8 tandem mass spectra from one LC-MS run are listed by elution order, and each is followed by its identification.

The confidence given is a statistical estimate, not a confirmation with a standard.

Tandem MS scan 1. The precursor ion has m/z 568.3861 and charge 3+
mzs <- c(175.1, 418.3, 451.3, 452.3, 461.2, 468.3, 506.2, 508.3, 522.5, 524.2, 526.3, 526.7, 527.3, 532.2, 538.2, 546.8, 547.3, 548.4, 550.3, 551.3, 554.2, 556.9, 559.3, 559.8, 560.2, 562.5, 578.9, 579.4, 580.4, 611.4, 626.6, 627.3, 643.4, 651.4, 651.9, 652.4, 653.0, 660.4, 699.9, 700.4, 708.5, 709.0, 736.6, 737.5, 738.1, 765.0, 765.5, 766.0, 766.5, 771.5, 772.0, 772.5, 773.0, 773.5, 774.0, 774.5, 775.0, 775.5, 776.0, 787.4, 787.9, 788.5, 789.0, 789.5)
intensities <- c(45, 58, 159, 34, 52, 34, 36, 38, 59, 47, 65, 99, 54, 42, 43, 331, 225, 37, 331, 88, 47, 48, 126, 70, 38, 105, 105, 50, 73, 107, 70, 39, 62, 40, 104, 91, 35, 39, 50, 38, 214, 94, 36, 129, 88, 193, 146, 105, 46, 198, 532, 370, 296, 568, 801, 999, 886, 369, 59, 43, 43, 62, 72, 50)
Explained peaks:
mz,ion
175.1,y1 +R
611.4,y5
522.5,y6^2+ +K[TMTpro]
578.9,y7^2+ +L
418.3,b1 +[TMTpro]-L
547.3,b2 +E
660.4,b3 +L
546.8,b4^2+ +K[TMTpro]
651.9,b6^2+ +PL
708.5,b7^2+ +L
765.0,b8^2+ +L
562.5,precursor-H2O^3+
548.4,b2 iso1
Suggested sequence: [TMTpro]-LELK[TMTpro]PLLLR
P(correct): 0.90
Error: -0.1 ppm
Bond coverage: 7 of 8
Observed mass: 1702.136 Da

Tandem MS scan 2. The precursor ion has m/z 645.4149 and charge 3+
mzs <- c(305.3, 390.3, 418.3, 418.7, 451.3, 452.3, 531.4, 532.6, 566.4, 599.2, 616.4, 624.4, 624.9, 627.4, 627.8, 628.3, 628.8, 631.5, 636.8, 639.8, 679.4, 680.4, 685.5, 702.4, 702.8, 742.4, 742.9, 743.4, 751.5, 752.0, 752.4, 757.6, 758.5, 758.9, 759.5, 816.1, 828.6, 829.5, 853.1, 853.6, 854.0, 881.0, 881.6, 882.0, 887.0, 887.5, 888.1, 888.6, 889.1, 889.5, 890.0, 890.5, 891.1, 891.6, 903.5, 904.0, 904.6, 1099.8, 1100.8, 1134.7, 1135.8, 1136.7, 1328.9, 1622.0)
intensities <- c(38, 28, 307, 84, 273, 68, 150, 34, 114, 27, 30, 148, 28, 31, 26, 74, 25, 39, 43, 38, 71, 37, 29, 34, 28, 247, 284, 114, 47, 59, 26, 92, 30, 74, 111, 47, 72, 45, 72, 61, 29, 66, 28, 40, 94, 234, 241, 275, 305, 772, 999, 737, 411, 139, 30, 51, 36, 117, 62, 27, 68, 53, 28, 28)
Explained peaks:
mz,ion
451.3,y1 +K[TMTpro]
566.4,y2 +D
679.4,y3 +L
418.7,y4^2+ +R
702.4,y10^2+
758.9,y11^2+ +L
418.3,b1 +[TMTpro]-L
531.4,b2 +L
757.6,b4 +LL
828.6,b5 +A
1099.8,b8 +GVD
628.3,b9^2+ +R
742.9,b11^2+ +LD
390.3,a1
616.4,a3
452.3,y1 iso1
532.6,b2 iso1
680.4,y3 iso1
758.5,b4 iso1
829.5,b5 iso1
1100.8,b8 iso1
Suggested sequence: [TMTpro]-LLLLAGVDRLDK[TMTpro]
P(correct): 0.99
Error: +0.4 ppm
Bond coverage: 8 of 11
Observed mass: 1933.223 Da

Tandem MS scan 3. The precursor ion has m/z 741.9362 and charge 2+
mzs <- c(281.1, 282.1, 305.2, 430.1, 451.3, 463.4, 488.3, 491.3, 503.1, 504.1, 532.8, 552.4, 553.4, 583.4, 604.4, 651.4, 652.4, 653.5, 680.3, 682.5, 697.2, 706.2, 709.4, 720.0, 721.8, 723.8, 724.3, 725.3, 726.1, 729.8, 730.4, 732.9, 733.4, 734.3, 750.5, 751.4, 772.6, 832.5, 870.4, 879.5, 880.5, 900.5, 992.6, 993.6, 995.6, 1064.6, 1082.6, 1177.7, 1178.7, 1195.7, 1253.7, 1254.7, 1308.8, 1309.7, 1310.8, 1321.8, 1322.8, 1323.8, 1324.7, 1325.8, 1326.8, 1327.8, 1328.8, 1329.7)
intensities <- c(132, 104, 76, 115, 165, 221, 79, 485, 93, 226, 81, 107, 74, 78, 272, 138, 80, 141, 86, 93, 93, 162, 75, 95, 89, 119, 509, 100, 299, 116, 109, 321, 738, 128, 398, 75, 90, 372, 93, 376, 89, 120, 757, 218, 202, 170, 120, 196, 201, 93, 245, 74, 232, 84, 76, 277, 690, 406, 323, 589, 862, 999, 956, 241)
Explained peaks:
mz,ion
488.3,y4
651.4,y5 +Y
750.5,y6 +V
879.5,y7 +E
992.6,y8 +I
491.3,b1 +[TMTpro]-W
604.4,b2 +I
733.4,b3 +E
832.5,b4 +V
995.6,b5 +Y
1082.6,b6 +S
1195.7,b7 +L
1308.8,b8 +L
1064.6,b6-H2O
1177.7,b7-H2O
463.4,a1
732.9,precursor-H2O^2+
734.3,b3 iso1
751.4,y6 iso1
880.5,y7 iso1
993.6,y8 iso1
1309.7,b8 iso1
Suggested sequence: [TMTpro]-WIEVYSLLR
P(correct): 0.99
Error: +0.8 ppm
Bond coverage: 8 of 8
Observed mass: 1481.858 Da

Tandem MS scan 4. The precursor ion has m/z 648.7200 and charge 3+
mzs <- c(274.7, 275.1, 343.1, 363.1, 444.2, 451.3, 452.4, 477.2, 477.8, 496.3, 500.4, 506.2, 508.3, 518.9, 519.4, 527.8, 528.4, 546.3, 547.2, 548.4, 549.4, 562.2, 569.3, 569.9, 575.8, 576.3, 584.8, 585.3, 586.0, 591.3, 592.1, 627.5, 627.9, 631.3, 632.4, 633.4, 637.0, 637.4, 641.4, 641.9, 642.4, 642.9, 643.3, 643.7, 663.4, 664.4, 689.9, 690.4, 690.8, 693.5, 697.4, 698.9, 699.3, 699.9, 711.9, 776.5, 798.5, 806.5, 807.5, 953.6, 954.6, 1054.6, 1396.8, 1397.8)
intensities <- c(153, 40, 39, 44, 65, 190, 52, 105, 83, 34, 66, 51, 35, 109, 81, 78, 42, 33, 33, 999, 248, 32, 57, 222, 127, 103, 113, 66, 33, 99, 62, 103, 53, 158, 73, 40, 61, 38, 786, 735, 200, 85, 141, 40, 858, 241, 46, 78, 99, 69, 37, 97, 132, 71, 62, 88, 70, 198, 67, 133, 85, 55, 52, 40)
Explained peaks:
mz,ion
451.3,y1 +K[TMTpro]
548.4,y2 +P
274.7,y2^2+
663.4,y3 +D
776.5,y4 +I
496.3,y6^2+ +TN
569.9,y7^2+ +F
546.3,b2 +[TMTpro]-LQ
693.5,b3 +F
806.5,b4 +I
953.6,b5 +F
477.2,b5^2+
1054.6,b6 +T
527.8,b6^2+
584.8,b7^2+ +N
641.4,b8^2+ +I
1396.8,b9 +D
698.9,b9^2+
518.9,b6-H2O^2+
575.8,b7-H2O^2+
689.9,b9-H2O^2+
452.4,y1 iso1
549.4,y2 iso1
664.4,y3 iso1
807.5,b4 iso1
954.6,b5 iso1
1397.8,b9 iso1
Suggested sequence: [TMTpro]-LQFIFTNIDPK[TMTpro]
P(correct): 0.99
Error: +0.2 ppm
Bond coverage: 9 of 10
Observed mass: 1943.138 Da

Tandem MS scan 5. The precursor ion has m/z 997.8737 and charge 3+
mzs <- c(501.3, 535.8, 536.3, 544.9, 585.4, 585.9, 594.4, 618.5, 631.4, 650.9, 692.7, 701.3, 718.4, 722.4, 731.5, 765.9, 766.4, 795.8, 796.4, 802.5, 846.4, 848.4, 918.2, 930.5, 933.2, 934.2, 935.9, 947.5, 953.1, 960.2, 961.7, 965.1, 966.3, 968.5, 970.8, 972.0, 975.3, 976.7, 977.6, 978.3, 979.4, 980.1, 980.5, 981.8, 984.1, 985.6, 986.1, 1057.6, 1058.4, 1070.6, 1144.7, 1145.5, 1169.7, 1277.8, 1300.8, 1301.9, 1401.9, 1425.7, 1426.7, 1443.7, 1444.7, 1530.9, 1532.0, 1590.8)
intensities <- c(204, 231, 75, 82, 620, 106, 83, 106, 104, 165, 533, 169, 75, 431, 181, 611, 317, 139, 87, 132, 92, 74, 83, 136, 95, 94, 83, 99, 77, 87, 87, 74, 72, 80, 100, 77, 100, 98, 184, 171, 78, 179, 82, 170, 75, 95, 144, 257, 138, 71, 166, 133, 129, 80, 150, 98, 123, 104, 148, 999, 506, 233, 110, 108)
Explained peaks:
mz,ion
631.4,y5
718.4,y6 +S
1057.6,y9 +PQN
1144.7,y10 +S
1443.7,y13 +PSD
722.4,y13^2+
1590.8,y14 +F
795.8,y14^2+
846.4,y15^2+ +T
618.5,b3 +[TMTpro]-LSL
731.5,b4 +L
802.5,b5 +A
930.5,b6 +Q
1300.8,b10
1401.9,b11 +T
968.5,b16^2+
701.3,y6-NH3
1425.7,y13-H2O
1426.7,y13-NH3
1070.6,b8-H2O
1169.7,b9-H2O
1530.9,b12-H2O
765.9,b12-H2O^2+
1058.4,y9 iso1
1145.5,y10 iso1
1301.9,b10 iso1
1444.7,y13 iso1
1532.0,b12-H2O iso1
Suggested sequence: [TMTpro]-LSLLAQASVITFPSDSPQNSSQLQR
P(correct): 0.99
Error: -0.2 ppm
Bond coverage: 11 of 24
Observed mass: 2990.599 Da

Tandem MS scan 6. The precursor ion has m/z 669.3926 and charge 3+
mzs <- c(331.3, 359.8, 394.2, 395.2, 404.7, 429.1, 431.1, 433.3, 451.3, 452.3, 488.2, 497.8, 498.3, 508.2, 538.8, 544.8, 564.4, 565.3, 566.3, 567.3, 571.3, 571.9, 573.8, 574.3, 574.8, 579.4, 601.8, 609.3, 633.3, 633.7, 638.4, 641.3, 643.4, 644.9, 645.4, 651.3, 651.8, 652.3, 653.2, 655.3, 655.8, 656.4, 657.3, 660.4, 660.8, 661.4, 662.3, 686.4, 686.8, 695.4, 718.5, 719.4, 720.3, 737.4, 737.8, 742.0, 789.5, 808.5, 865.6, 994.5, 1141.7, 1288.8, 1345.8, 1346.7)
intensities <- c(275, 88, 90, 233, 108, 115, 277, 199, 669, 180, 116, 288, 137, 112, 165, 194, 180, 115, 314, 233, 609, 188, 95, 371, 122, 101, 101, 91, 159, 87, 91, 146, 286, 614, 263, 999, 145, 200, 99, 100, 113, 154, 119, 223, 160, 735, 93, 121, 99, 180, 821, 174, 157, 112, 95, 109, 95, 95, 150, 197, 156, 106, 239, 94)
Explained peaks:
mz,ion
451.3,y1 +K[TMTpro]
564.4,y2 +L
661.4,y3 +P
331.3,y3^2+
718.5,y4 +G
359.8,y4^2+
865.6,y5 +F
656.4,y9^2+
638.4,b3 +[TMTpro]-YVA
695.4,b4 +G
808.5,b5 +I
994.5,b7 +EG
497.8,b7^2+
1141.7,b8 +F
571.3,b8^2+
1288.8,b9 +F
644.9,b9^2+
1345.8,b10 +G
433.3,y1-H2O or y5^2+
452.3,y1 iso1
662.3,y3 iso1
719.4,y4 iso1
1346.7,b10 iso1
Suggested sequence: [TMTpro]-YVAGIEGFFGPLK[TMTpro]
P(correct): 0.99
Error: +1.3 ppm
Bond coverage: 9 of 12
Observed mass: 2005.156 Da

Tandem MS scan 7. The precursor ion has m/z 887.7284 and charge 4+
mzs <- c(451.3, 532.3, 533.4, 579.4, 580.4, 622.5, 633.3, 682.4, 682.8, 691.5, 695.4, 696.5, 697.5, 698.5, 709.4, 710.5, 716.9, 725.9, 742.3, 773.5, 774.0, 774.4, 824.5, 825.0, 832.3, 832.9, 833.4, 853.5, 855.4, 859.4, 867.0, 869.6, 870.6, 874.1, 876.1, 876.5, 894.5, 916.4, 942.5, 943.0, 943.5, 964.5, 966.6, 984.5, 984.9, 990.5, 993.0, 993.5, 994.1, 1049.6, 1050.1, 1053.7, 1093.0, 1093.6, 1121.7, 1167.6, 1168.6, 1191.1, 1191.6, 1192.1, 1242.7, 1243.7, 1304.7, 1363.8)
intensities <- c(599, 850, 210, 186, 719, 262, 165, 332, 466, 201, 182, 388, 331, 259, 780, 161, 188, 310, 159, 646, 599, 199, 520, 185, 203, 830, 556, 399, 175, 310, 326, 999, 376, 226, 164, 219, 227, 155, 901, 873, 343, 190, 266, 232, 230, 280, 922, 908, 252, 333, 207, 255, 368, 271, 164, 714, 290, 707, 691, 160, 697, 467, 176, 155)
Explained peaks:
mz,ion
451.3,y1 +K[TMTpro]
580.4,y2 +E
894.5,y5 +GQE
1121.7,y7 +NL
942.5,y14^2+
993.0,y15^2+ +T
1049.6,y16^2+ +L
1191.1,y19^2+ +PVS
622.5,b3 +[TMTpro]-FGL
853.5,b6 +SSG
966.6,b7 +L
1053.7,b8 +S
1167.6,b9 +N
1363.8,b11 +PV
832.9,b14^2+ +SLT
876.5,y5-H2O
990.5,y6-NH3
691.5,b4-H2O or y3-H2O
709.4,y3 or b4
1093.0,y17^2+ or b18^2+
1168.6,b9 iso1
Suggested sequence: [TMTpro]-FGLSSGLSNPVSLTPFQFGVSNLGQEEK[TMTpro]
P(correct): 0.99
Error: -0.3 ppm
Bond coverage: 13 of 27
Observed mass: 3546.884 Da

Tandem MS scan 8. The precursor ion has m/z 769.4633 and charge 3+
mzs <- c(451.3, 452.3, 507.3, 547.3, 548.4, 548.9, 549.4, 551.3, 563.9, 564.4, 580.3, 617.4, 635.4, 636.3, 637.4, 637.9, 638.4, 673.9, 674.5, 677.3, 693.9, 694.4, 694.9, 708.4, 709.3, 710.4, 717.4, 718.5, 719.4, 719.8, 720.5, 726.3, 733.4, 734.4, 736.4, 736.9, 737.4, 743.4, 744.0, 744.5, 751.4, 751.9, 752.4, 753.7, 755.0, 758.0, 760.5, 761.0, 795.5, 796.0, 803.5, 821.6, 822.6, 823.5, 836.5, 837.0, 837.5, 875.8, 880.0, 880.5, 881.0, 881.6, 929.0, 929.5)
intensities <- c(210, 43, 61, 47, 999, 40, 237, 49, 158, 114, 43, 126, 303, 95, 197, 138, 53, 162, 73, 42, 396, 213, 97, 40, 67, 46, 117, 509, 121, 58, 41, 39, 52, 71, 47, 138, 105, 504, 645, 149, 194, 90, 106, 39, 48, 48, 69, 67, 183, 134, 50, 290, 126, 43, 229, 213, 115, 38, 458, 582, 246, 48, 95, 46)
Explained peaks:
mz,ion
451.3,y1 +K[TMTpro]
548.4,y2 +P
635.4,y3 +S
821.6,y4 +W
563.9,b7^2+
637.4,b8^2+ +F
693.9,b9^2+ +L
744.0,b10^2+ +V
836.5,b11^2+ +W
880.0,b12^2+ +S
617.4,y3-H2O
803.5,y4-H2O
452.3,y1 iso1
636.3,y3 iso1
822.6,y4 iso1
Suggested sequence: [TMTpro]-QLPQEIIFLVWSPK[TMTpro]
P(correct): 0.90
Error: -0.6 ppm
Bond coverage: 7 of 13
Observed mass: 2305.368 Da

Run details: Species sampled: Homo sapiens. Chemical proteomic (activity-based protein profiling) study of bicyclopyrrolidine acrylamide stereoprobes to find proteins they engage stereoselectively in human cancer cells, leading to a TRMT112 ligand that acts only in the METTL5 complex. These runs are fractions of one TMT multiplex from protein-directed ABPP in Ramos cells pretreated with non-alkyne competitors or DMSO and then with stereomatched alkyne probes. Conditions of this sample: strain: Ramos; material: cells; extract: streptavidin enrichment of probe-labelled proteins (protein-directed ABPP); method: TMT multiplex, MS3, Orbitrap; multiplexed conditions: DMSO or competitors FWG-1A, FWG-1B, FWG-2A, FWG-2B (50 µM, 3 h) followed by alkyne probes FWG-3A, FWG-3B, FWG-4A, FWG-4B (10 µM, 1 h); fraction: 01. Enzyme used for proteolysis: trypsin. Precursors were fragmented using CID. Fragments were measured at unit resolution, so match them within 0.5 m/z.